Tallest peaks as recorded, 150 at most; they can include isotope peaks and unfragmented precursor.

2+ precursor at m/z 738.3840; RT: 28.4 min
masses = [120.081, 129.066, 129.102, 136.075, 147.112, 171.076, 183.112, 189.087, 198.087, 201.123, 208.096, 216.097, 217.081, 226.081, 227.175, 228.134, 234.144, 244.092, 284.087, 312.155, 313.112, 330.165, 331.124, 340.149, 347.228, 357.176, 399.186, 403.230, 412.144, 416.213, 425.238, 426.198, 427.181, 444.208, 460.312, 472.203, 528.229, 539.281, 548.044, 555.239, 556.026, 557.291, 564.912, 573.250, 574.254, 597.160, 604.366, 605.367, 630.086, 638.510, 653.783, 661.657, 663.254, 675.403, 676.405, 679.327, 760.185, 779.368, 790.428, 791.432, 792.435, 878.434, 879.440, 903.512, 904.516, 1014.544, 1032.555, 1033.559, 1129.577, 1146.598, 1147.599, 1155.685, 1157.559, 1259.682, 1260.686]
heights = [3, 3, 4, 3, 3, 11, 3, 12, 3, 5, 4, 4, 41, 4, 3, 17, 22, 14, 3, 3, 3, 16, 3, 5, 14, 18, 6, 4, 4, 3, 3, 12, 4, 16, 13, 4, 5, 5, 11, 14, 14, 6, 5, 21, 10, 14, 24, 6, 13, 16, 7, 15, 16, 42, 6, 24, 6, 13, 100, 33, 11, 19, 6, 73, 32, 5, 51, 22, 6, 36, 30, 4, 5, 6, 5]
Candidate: TDLNELDAGSLLSK, probability 0.99
Modifications: none
Monoisotopic mass: 1474.7515 Da
Share of listed intensity explained: 75%
Bonds covered: 11 of 13
Observed mass: 1474.753 Da
Peak identities:
129.07 AG internal
129.10 y1-18
147.11 y1
183.11 SL-18 internal
189.09 a2
198.09 AGS-18 internal
201.12 SL internal
216.10 AGS internal
217.08 b2
226.08 NE-18 internal
227.18 LL internal
228.13 LN internal
234.14 y2
244.09 NE internal
312.16 b3-18
330.17 b3
331.12 DAGS internal
347.23 y3
357.18 LNE internal
416.21 a4
426.20 b4-18
427.18 b4-17
444.21 b4
460.31 y4
472.20 DLNE internal
555.24 b5-18
573.25 b5
574.25 b5 13C
604.37 y6
605.37 y6 13C
675.40 y7
676.41 y7 13C
790.43 y8
791.43 y8 13C
792.44 y8 13C2
903.51 y9
904.52 y9 13C
1014.54 y10-18
1032.56 y10
1033.56 y10 13C
1129.58 y11-17
1146.60 y11
1147.60 y11 13C
1259.68 y12
1260.69 y12 13C

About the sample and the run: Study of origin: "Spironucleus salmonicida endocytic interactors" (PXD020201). The origin of the sample is Spironucleus salmonicida. The sample: extract: native anti-HA co-immunoprecipitation eluate. Protease: trypsin. Instrument = Orbitrap Fusion Lumos.